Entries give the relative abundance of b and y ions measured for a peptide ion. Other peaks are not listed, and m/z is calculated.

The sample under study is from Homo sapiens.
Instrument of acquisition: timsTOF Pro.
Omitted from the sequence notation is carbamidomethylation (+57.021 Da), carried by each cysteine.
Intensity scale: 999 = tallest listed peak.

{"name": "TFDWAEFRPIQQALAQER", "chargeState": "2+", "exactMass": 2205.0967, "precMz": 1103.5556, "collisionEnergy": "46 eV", "peak_mz": [364.15, 503.26, 550.23, 687.38, 943.50, 1053.48, 1153.63], "rel_int": [523, 701, 619, 309, 143, 999, 190], "ion": ["b3", "y4", "b4", "y6", "y8", "b8", "y10"]}

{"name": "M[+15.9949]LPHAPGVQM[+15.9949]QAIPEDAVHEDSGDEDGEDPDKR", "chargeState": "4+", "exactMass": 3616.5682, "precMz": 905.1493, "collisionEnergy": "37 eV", "peak_mz": [261.13, 303.21, 408.70, 418.24, 474.24, 495.24, 515.29, 530.73, 547.76, 566.28, 611.79, 616.75, 630.32, 647.31, 660.27, 663.33, 703.85, 720.35, 752.38, 759.36, 816.38, 819.42, 850.84, 874.41, 900.37, 909.93, 931.41, 935.89, 947.48, 993.40, 1057.92, 1060.45, 1094.51, 1106.45, 1162.99, 1198.51, 1262.54, 1293.61, 1319.53, 1336.06, 1401.60, 1406.69, 1434.56, 1526.66, 1563.60], "rel_int": [57, 702, 491, 251, 605, 422, 502, 308, 468, 297, 348, 217, 188, 970, 577, 308, 999, 297, 371, 274, 245, 297, 314, 320, 63, 166, 263, 360, 571, 382, 148, 280, 291, 988, 982, 263, 126, 263, 131, 428, 217, 137, 205, 371, 131], "ion": ["b2", "y2", "y7²⁺", "y3", "b9²⁺", "b4", "y4", "y9²⁺", "b10²⁺", "b5", "b11²⁺", "y11²⁺", "y5", "b12²⁺", "y12²⁺", "b6", "b13²⁺", "b7", "b14²⁺", "y6", "y7", "b8", "y15²⁺", "b16²⁺", "y16²⁺", "b17²⁺", "y8", "y17²⁺", "b9", "y18²⁺", "y19²⁺", "y9", "b10", "y20²⁺", "y21²⁺", "y22²⁺", "y23²⁺", "b12", "y12", "y24²⁺", "b26²⁺", "b13", "y13", "y28²⁺", "y14"]}

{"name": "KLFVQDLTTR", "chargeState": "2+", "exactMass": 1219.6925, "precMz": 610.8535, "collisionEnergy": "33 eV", "peak_mz": [242.19, 488.32, 490.30, 605.33, 616.38, 731.41, 733.38, 832.45, 979.52, 1092.60], "rel_int": [999, 266, 563, 903, 404, 861, 414, 436, 510, 627], "ion": ["b2", "b4", "y4", "y5", "b5", "b6", "y6", "y7", "y8", "y9"]}

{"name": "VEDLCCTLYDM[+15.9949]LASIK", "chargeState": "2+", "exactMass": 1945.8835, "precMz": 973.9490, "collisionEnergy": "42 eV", "peak_mz": [229.12, 260.20, 344.15, 347.23, 418.27, 457.23, 531.35, 617.26, 678.39, 777.29, 793.41, 878.34, 956.48, 991.42, 1069.56, 1170.61, 1330.64, 1490.67, 1603.75], "rel_int": [491, 401, 999, 925, 516, 614, 565, 450, 704, 98, 188, 270, 90, 655, 106, 336, 82, 565, 360], "ion": ["b2", "y2", "b3", "y3", "y4", "b4", "y5", "b5", "y6", "b6", "y7", "b7", "y8", "b8", "y9", "y10", "y11", "y12", "y13"]}

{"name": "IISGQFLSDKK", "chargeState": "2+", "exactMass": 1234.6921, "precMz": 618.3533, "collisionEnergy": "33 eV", "peak_mz": [227.18, 275.21, 390.23, 477.27, 499.29, 590.35, 646.36, 737.42, 865.48, 922.50, 1009.53, 1122.62], "rel_int": [225, 379, 225, 849, 92, 724, 129, 354, 154, 454, 999, 441], "ion": ["b2", "y2", "y3", "y4", "b5", "y5", "b6", "y6", "y7", "y8", "y9", "y10"]}